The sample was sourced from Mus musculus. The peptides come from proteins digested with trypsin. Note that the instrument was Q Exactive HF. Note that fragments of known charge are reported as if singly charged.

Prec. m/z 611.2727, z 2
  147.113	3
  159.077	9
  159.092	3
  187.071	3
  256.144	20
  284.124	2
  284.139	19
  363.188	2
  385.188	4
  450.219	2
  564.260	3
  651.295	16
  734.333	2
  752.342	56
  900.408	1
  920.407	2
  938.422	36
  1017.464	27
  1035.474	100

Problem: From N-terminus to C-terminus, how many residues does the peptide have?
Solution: Length: 11 residues.

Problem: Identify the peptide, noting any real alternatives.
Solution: DAPWTSNSSEK
Estimated probability: 0.99

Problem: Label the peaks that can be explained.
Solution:
1035.474: y9
752.342: y7
938.422: y8
1017.464: y9-18
256.144: int. PW-28
284.139: int. PW
651.295: y6
159.077: a2
385.188: int. PWT
564.260: y5
147.113: y1
159.092: Imm-W
187.071: b2
734.333: y7-18
450.219: y4
920.407: y8-18
363.188: y3
284.124: b3